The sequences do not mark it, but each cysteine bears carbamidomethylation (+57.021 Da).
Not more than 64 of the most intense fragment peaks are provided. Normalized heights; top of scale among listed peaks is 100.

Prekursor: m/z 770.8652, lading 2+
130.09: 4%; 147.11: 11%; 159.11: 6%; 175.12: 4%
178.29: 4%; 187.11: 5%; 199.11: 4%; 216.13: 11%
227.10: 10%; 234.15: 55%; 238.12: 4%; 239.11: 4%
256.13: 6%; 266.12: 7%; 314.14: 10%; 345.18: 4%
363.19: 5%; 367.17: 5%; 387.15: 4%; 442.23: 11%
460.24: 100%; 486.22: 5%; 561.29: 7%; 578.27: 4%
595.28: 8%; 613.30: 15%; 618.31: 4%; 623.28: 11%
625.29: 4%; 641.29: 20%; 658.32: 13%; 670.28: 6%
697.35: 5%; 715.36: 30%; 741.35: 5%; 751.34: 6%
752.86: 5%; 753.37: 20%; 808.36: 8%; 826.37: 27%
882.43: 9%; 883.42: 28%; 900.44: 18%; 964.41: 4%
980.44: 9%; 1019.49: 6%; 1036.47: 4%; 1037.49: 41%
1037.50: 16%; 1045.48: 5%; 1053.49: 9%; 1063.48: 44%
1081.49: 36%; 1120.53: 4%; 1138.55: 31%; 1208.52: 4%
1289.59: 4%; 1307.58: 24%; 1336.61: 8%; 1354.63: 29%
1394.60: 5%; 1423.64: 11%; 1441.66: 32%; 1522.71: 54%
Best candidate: VSSETHQGPGTPESK
Estimated confidence: almost certain
Modified residues: none
Monoisotopic mass: 1539.7165 Da
Explained intensity: 78%
Bond coverage: 12 of 14
From protein: Nuclear mitotic apparatus protein 1 (Numa1, E9Q7G0)
Location: 1972-1986
Marked peaks:
mz,ion
130.09,y1-NH3
147.11,y1
159.11,a2
187.11,b2
199.11,TP internal
216.13,y2-H2O
227.10,PE internal
234.15,y2
239.11,TH internal
256.13,b3-H2O
266.12,HQ internal
314.14,PES internal
345.18,y3-H2O
363.19,y3
367.17,THQ internal
442.23,y4-H2O
460.24,y4
486.22,b5-H2O
561.29,y5
613.30,a6
618.31,y6
623.28,b6-H2O
625.29,y12-H2O++
641.29,b6
697.35,y7-H2O
715.36,y7
751.34,b7-H2O
808.36,b8-H2O
826.37,b8
882.43,y9-H2O
883.42,y9-NH3
900.44,y9
980.44,b10
1019.49,y10-H2O
1037.50,y10
1053.49,a11
1063.48,b11-H2O
1081.49,b11
1138.55,y11
1289.59,b13-H2O
1307.58,b13
1336.61,y13-H2O
1354.63,y13
1423.64,y14-H2O
1441.66,y14

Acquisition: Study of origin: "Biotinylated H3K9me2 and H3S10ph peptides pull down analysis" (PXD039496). The biological material was derived from Mus musculus. The sample: strain: EGFP-SSC cell line; material: spermatogonial stem cell lysate; time: 48 h differentiation co-culture; extract: biotin-streptavidin peptide pull-down, on-bead digest. The digesting enzyme was trypsin. Which instrument? Orbitrap Fusion Lumos. Fragment m/z values are singly charged equivalents where a charge could be assigned, and as recorded otherwise.